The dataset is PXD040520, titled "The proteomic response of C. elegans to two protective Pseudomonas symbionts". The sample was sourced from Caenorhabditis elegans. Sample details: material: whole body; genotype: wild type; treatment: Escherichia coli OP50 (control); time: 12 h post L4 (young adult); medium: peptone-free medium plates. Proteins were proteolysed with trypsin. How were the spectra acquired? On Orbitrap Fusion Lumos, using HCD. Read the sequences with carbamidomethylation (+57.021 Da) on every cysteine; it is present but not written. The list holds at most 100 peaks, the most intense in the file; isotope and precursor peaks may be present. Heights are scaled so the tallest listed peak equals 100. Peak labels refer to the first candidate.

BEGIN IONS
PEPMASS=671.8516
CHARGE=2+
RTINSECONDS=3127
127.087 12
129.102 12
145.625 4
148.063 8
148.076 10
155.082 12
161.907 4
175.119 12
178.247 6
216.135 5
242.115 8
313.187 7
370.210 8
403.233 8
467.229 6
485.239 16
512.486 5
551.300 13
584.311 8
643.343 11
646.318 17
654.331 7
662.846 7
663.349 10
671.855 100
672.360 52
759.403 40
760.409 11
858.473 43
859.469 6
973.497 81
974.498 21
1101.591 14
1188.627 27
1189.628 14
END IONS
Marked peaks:
y1 +R: 175.12
y3 +VE: 403.23
y5 +NE: 646.32
y6 +I: 759.40
y7 +V: 858.47
y8 +D: 973.50
y9 +K: 1101.59
y9(2+): 551.30
y10 +S: 1188.63
y11(2+) +P: 643.34
b2 +GP: 155.08
b3 +S: 242.12
b4 +K: 370.21
b5 +D: 485.24
b6 +V: 584.31
b5-H2O: 467.23
a2: 127.09
p-H2O(2+): 662.85
p-NH3(2+): 663.35
p(2+): 671.86
internal SK: 216.14
internal PSK: 313.19
p(2+) 13C: 672.36
y6 13C: 760.41
y7 13C: 859.47
y8 13C: 974.50
y10 13C: 1189.63
Sequence: GPSKDVINEVER
Confidence in the match: 0.99
Modified residues: none; Chemical formula: C56H95N17O21; Calculated monoisotopic mass: 1341.6888 Da; Share of listed intensity explained: 91%; Bond coverage: 9 of 11; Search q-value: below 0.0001; From protein: T-complex protein 1 subunit gamma (cct-3, Q9N4J8); Protein positions: 380-391; Taxon: Caenorhabditis elegans; Measured neutral mass: 1341.689 Da; Residues whose order the peaks leave open: N8-E9, V10-E11